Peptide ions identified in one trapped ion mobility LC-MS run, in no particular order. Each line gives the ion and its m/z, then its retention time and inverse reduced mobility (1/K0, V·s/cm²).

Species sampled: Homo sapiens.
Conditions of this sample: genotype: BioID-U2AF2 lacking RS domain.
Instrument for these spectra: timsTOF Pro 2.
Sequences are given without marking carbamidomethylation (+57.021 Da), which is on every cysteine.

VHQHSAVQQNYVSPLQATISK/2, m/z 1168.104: 51.5 min, 1/K0 1.324
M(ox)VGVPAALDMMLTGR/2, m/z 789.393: 91.1 min, 1/K0 1.037
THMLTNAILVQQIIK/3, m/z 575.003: 75.7 min, 1/K0 0.900
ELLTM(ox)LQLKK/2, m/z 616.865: 61.5 min, 1/K0 0.999
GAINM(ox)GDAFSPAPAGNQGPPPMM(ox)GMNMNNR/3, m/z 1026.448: 68.2 min, 1/K0 1.052
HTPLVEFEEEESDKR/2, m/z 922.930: 48.0 min, 1/K0 1.151
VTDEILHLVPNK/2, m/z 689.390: 62.6 min, 1/K0 1.044
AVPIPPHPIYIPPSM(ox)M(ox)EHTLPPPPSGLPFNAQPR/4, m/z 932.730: 82.0 min, 1/K0 1.133
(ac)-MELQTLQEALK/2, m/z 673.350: 94.9 min, 1/K0 1.011
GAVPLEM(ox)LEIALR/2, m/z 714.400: 86.9 min, 1/K0 1.011
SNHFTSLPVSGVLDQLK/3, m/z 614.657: 78.9 min, 1/K0 0.838
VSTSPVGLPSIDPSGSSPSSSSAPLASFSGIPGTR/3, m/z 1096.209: 91.1 min, 1/K0 1.081
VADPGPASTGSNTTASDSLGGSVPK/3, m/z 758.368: 51.7 min, 1/K0 1.039
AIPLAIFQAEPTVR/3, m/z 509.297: 85.1 min, 1/K0 0.873
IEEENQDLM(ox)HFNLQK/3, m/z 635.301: 54.5 min, 1/K0 0.905
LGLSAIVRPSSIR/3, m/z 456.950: 61.5 min, 1/K0 0.845
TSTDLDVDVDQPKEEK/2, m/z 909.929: 44.3 min, 1/K0 1.150
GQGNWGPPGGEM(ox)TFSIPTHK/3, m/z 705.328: 61.9 min, 1/K0 0.893
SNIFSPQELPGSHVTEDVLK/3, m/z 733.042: 76.2 min, 1/K0 0.913